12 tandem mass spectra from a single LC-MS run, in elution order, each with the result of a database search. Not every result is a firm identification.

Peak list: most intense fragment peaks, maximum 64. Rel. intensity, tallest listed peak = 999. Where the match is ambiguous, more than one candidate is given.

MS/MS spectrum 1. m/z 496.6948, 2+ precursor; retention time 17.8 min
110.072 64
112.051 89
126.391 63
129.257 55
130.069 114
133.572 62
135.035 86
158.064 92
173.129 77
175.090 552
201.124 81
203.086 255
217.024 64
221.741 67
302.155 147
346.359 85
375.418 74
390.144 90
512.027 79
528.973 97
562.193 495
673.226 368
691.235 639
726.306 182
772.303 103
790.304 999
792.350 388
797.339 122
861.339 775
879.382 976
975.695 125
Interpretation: MAVEGDHSM(+15.99) (prob. 0.99)
Elemental formula: C38H61N11O16S2 | Calculated mass: 991.3739 Da | Backbone bonds with an ion: 5 of 8 | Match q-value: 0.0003
Annotation: {"y3": 390.144, "y5": 562.193, "y6": 691.235, "y7": 790.304, "y8": 861.339, "b2": 203.086, "b3": 302.155, "y6-H2O": 673.226, "y7-CH4SO": 726.306, "y8-CH4SO": 797.339, "a2": 175.090, "imm(H)": 110.072}

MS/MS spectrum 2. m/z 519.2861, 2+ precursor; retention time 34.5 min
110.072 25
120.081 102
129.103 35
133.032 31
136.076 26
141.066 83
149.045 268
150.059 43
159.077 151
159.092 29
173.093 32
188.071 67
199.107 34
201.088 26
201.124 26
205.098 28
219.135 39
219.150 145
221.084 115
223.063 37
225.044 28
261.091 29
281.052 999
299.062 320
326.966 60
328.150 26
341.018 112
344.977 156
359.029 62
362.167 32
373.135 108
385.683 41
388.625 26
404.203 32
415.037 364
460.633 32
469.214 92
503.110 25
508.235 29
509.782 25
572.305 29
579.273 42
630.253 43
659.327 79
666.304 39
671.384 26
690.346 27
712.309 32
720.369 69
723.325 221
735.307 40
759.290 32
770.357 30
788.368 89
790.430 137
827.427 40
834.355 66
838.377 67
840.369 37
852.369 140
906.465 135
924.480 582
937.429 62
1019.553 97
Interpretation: IPEKDLHSV (prob. 0.50)
Annotation: {"y7": 827.427, "y8": 924.480, "y8-H2O": 906.465, "imm(H)": 110.072}
Apparently also in the isolation window: GEEGSARM(+15.99)W (2+, m/z 519.72): y1 205.098, b4 373.135, y3 508.235, y4 579.273, y5 666.304, y6 723.325, y7 852.369

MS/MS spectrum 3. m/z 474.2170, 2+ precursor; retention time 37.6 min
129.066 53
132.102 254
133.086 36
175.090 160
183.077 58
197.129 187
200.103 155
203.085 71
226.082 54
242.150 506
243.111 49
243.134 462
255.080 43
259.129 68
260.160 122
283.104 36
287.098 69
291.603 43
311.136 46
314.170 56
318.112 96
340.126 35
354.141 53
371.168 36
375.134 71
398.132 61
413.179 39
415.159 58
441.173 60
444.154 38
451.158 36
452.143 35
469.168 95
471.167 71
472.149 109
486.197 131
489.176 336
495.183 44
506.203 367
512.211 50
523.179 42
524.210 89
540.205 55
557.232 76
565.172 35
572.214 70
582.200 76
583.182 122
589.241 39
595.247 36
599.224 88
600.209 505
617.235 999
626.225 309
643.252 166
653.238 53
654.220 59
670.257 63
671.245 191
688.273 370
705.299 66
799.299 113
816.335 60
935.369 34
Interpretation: MADGNQAQL (prob. 0.99)
Elemental formula: C37H62N12O15S | Calculated mass: 946.4178 Da | Backbone bonds with an ion: 7 of 8 | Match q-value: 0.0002
Annotation: {"y1": 132.102, "y2": 260.160, "b2": 203.085, "b3": 318.112, "b4": 375.134, "b5": 489.176, "b6": 617.235, "b7": 688.273, "b8": 816.335, "y2-H2O": 242.150, "y2-NH3": 243.134, "y3-NH3": 314.170, "b5-H2O": 471.167, "b5-NH3": 472.149, "b6-H2O": 599.224, "b6-NH3": 600.209, "b7-H2O": 670.257, "b7-NH3": 671.245, "b8-NH3": 799.299, "a2": 175.090, "a6": 589.241, "int(QA)": 200.103, "int(NQ)": 243.111, "int(DGN)": 287.098, "int(GNQA)": 371.168, "int(DGNQ)": 415.159}

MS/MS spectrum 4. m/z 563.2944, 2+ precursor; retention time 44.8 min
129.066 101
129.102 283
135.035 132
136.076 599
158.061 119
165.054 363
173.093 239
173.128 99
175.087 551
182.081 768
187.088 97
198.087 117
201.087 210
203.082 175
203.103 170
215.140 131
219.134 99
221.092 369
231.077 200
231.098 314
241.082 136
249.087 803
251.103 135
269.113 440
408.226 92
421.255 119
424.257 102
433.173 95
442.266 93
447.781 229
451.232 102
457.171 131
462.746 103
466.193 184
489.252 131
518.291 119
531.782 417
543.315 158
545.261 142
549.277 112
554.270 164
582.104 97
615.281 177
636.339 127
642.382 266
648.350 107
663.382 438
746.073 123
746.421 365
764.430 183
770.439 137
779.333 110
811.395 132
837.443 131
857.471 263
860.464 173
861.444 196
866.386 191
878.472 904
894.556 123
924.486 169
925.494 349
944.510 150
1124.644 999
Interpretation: AEKLTVQSSY (prob. 0.99)
Elemental formula: C49H80N12O18 | Calculated mass: 1124.5714 Da | Backbone bonds with an ion: 7 of 9 | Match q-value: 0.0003
Annotation: {"y1": 182.081, "y2": 269.113, "y8": 925.494, "b2": 201.087, "b4": 442.266, "b5": 543.315, "b6": 642.382, "b7": 770.439, "b8": 857.471, "b9": 944.510, "y2-H2O": 251.103, "y4-H2O": 466.193, "b4-H2O": 424.257, "a2": 173.093, "imm(Y)": 136.076}

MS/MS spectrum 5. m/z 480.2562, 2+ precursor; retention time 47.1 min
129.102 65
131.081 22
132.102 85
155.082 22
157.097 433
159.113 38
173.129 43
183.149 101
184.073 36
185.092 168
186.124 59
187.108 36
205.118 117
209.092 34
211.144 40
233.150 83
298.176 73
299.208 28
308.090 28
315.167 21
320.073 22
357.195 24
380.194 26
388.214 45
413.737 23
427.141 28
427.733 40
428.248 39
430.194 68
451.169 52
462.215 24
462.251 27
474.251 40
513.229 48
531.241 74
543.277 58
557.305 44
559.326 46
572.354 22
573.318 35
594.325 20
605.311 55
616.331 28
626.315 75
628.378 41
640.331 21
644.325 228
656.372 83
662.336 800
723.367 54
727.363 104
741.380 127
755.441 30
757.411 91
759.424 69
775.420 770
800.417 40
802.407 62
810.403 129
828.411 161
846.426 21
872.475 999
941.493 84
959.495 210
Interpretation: SPLGKEDTL (prob. 0.99)
Elemental formula: C41H70N10O16 | Calculated mass: 958.4971 Da | Backbone bonds with an ion: 6 of 8 | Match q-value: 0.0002
Annotation: {"y1": 132.102, "y2": 233.150, "y5": 605.311, "y6": 662.336, "y7": 775.420, "y7^2": 388.214, "y8": 872.475, "b2": 185.092, "b3": 298.176, "b7": 727.363, "b8": 828.411, "y6-H2O": 644.325, "y7-H2O": 757.411, "y8-H2O^2": 427.733, "b6-H2O": 594.325, "b8-H2O": 810.403, "a2": 157.097, "a8": 800.417, "int(PL-CO)": 183.149, "int(GK)": 186.124, "int(PL)": 211.144, "int(LGK)": 299.208, "int(GKE)": 315.167, "int(LGKE)": 428.248, "int(GKED)": 430.194, "int(PLGKED)": 640.331}

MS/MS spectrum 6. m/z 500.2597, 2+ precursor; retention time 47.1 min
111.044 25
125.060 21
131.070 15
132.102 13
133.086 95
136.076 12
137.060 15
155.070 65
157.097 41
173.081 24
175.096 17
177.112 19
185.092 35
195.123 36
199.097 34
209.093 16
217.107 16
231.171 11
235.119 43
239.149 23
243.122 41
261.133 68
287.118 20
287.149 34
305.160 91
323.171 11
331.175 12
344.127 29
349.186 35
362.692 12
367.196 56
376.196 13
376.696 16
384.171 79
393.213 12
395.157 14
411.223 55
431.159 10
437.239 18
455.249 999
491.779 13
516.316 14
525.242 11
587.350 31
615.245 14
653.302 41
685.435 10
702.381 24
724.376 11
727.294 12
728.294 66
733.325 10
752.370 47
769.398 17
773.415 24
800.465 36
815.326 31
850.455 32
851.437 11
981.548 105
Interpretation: EPADAERVL (prob. 0.90)
Elemental formula: C42H70N12O16 | Calculated mass: 998.5033 Da | Backbone bonds with an ion: 6 of 8 | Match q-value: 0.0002
Annotation: {"y1": 132.102, "y2": 231.171, "y4": 516.316, "y5": 587.350, "y6": 702.381, "y7": 773.415, "b2-H2O": 209.093, "b4-H2O": 395.157}

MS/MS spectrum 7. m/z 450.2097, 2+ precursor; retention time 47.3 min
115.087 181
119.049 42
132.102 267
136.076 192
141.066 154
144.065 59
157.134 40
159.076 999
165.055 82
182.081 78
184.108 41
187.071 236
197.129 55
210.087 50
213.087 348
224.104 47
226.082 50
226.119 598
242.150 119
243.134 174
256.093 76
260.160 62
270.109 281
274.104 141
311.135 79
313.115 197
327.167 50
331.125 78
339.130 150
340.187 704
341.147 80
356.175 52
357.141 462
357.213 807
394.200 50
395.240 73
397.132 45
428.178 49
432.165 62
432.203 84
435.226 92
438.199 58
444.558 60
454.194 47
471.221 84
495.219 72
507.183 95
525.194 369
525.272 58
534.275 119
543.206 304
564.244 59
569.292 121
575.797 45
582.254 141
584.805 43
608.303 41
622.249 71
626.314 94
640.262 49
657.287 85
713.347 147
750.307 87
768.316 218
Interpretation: DASGPDPQL (prob. 0.99)
Elemental formula: C37H58N10O16 | Calculated mass: 898.4032 Da | Backbone bonds with an ion: 7 of 8 | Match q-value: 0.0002
Annotation: {"y1": 132.102, "y2": 260.160, "y3": 357.213, "y5": 569.292, "y6": 626.314, "y7": 713.347, "b2": 187.071, "b3": 274.104, "b4": 331.125, "b5": 428.178, "b6": 543.206, "b7": 640.262, "b8": 768.316, "y2-H2O": 242.150, "y2-NH3": 243.134, "y3-NH3": 340.187, "y6-H2O": 608.303, "b3-H2O": 256.093, "b4-H2O": 313.115, "b6-H2O": 525.194, "b7-H2O": 622.249, "b8-H2O": 750.307, "a2": 159.076, "int(PD)": 213.087, "int(PQ)": 226.119, "int(GPD)": 270.109, "int(DPQ)": 341.147, "int(SGPD)": 357.141, "int(PDPQ)": 438.199}

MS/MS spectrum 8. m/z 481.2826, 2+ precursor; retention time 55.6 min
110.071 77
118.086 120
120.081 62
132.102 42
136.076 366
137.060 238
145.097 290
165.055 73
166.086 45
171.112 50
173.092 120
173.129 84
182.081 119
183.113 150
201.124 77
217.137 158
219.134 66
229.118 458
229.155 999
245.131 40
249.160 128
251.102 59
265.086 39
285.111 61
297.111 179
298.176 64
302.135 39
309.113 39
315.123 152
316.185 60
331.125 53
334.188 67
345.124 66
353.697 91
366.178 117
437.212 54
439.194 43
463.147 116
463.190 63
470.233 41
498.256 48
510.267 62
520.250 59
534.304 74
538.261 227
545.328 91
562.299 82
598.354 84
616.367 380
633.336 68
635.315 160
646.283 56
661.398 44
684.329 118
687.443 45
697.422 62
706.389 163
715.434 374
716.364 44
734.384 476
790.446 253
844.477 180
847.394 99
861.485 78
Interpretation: KTTTIAVEV (prob. 0.99)
Elemental formula: C42H76N10O15 | Calculated mass: 960.5492 Da | Backbone bonds with an ion: 4 of 8 | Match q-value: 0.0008
Annotation: {"y1": 118.086, "b5": 545.328, "b6": 616.367, "b7": 715.434, "b8": 844.477, "y2-H2O": 229.118, "b6-H2O": 598.354, "b7-H2O": 697.422, "a7": 687.443, "int(TTI-H2O)": 298.176, "int(TTI)": 316.185}
Apparently also in the isolation window: TAEVHPVPL (2+, m/z 481.77): y1 132.102, b2 173.092, y2 229.155, b3 302.135, b5 538.261, b6 635.315, b7 734.384, y7 790.446, y8 861.485

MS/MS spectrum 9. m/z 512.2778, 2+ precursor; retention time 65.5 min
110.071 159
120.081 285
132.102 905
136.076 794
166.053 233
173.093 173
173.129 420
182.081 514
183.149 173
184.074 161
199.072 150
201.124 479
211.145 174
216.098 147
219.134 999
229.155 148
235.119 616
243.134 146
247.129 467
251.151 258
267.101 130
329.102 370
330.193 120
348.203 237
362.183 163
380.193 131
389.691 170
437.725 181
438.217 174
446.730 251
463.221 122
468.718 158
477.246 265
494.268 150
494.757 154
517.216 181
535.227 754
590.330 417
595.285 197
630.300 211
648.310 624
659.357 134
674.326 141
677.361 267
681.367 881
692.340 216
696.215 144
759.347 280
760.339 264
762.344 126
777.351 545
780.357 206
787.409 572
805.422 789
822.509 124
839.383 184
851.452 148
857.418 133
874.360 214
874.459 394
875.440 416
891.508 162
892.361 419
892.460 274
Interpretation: LPHLESQSL (prob. 0.99)
Elemental formula: C45H74N12O15 | Calculated mass: 1022.5397 Da | Backbone bonds with an ion: 6 of 8 | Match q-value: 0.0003
Annotation: {"y1": 132.102, "y2": 219.134, "b2": 211.145, "b3": 348.203, "b5": 590.330, "b6": 677.361, "b7": 805.422, "b8": 892.460, "b8^2": 446.730, "y2-H2O": 201.124, "b3-H2O": 330.193, "b6-H2O": 659.357, "b7-H2O": 787.409, "b8-H2O^2": 437.725, "b8-NH3^2": 438.217, "a2": 183.149, "int(HLE-H2O)": 362.183, "int(HLE)": 380.193, "int(PHLE)": 477.246, "int(PHLESQ)": 692.340, "imm(H)": 110.071}

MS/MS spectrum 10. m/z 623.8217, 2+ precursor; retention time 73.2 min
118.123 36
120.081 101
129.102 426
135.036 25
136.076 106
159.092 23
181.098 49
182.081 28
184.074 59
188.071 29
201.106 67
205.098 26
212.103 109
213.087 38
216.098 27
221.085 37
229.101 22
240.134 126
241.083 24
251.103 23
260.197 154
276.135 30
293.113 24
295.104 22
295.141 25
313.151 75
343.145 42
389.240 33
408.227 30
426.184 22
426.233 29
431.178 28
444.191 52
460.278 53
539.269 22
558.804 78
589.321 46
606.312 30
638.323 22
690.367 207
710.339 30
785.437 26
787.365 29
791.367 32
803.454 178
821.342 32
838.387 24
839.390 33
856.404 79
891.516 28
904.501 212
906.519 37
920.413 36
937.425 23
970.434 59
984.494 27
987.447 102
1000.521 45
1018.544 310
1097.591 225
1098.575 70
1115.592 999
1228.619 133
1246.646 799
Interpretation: MPNTLTEAEKL (prob. 0.99)
Elemental formula: C53H91N13O19S | Calculated mass: 1245.6275 Da | Backbone bonds with an ion: 9 of 10 | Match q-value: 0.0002
Annotation: {"y2": 260.197, "y3": 389.240, "y4": 460.278, "y5": 589.321, "y6": 690.367, "y7": 803.454, "y8": 904.501, "y9": 1018.544, "y10": 1115.592, "b2": 229.101, "b3": 343.145, "b4": 444.191, "b7": 787.365, "b9": 987.447, "y7-H2O": 785.437, "y10-H2O": 1097.591, "y10-NH3": 1098.575, "b4-H2O": 426.184, "b5-H2O": 539.269, "a2": 201.106, "precursor": 1246.646, "int(PN)": 212.103, "int(NT)": 216.098, "int(PNT-H2O)": 295.141, "int(PNT)": 313.151, "int(PNTL)": 426.233, "int(TEAE)": 431.178}

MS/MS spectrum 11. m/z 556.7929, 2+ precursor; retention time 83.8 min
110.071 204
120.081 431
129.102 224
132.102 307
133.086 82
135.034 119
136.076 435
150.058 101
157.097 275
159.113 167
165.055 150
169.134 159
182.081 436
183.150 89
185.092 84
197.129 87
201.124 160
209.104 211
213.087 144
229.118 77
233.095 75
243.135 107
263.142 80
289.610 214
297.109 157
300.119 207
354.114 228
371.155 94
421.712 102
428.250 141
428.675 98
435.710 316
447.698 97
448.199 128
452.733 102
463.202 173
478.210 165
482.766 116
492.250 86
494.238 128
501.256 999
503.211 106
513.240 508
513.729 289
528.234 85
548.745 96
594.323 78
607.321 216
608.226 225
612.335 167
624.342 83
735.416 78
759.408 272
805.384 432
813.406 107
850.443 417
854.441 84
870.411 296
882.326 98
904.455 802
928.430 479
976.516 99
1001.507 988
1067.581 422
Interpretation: HADGLLKDLM (prob. 0.90)
Elemental formula: C48H81N13O15S | Calculated mass: 1111.5696 Da | Backbone bonds with an ion: 6 of 9 | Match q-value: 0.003
Annotation: {"y1": 150.058, "y2": 263.142, "b2": 209.104, "b5": 494.238, "b6": 607.321, "b7": 735.416, "b8": 850.443, "imm(H)": 110.071}

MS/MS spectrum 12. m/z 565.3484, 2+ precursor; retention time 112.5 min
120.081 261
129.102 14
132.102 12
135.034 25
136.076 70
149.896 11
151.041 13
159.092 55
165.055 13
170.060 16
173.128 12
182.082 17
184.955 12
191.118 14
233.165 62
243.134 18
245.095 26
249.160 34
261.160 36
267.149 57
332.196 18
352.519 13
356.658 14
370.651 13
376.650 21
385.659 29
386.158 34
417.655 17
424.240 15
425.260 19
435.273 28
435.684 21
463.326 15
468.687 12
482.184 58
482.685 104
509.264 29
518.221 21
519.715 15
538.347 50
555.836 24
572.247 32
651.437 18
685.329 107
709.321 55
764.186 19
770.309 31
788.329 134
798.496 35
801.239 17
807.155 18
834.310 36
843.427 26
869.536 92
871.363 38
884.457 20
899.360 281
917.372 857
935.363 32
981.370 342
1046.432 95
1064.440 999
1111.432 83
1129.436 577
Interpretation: FLAFILHRL (prob. 0.90)
Elemental formula: C57H88N14O10 | Calculated mass: 1128.6808 Da | Backbone bonds with an ion: 6 of 8 | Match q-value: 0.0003
Annotation: {"y1": 132.102, "y3": 425.260, "y4": 538.347, "y5": 651.437, "y6": 798.496, "y7": 869.536, "y7^2": 435.273, "b2": 261.160, "b3": 332.196, "a2": 233.165, "imm(F)": 120.081}

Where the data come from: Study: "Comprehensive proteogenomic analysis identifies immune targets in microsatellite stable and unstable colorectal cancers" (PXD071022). Material from Homo sapiens was analysed. Recorded for this sample: material: primary tumor tissue (rectum); clinical group: rectum adenocarcinoma; extract: HLA class I peptides (W6/32 immunoprecipitation). These are peptides measured without any protease digest. The instrument was Orbitrap Ascend.